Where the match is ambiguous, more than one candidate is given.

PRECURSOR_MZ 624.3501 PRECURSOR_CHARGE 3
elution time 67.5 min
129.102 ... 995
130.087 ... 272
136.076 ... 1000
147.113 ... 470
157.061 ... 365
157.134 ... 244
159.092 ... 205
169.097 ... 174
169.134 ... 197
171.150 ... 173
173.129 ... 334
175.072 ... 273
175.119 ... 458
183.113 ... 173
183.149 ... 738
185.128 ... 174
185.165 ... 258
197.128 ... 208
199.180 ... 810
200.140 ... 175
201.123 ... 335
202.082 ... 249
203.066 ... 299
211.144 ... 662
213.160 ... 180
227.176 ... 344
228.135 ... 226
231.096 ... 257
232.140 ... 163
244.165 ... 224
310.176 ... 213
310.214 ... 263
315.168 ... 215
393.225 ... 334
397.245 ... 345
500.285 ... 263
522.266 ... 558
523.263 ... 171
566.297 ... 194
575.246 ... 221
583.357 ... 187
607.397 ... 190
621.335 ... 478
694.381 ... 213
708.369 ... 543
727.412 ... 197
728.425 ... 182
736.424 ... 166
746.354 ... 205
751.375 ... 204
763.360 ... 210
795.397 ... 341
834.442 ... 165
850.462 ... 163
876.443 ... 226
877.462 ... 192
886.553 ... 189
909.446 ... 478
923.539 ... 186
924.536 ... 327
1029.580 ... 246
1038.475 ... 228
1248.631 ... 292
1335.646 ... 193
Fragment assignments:
- 175.119: y1
- 199.180: a2
- 227.176: b2
- 310.214: internal-PIV
- 393.225: y3
- 397.245: internal-PIVS
- 522.266: y4
- 621.335: y5
- 708.369: y6
- 795.397: y7
- 909.446: y8
- 1038.475: y9
- 1248.631: y11
- 1335.646: y12
First choice: IIPIVSPLENSSVEFAR - 99%
Modifications: none
Monoisotopic mass: 1870.0200 Da
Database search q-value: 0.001
Neutral mass: 1870.028 Da
Order taken from the database: P3-V5, P7-L8, F15-A16

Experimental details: Taxonomy: Maribacter sp. MAR_2009_72. Sample conditions: strain: MAR_2009_72 (DSM 29384); material: cells; medium: HaHa_100V with 0.3 g/L casamino acids; treatment: galactose; dose: 2 g/L; time: harvest at OD600 0.25. Peptides were produced with trypsin as the protease. These are HCD spectra acquired on Q Exactive HF.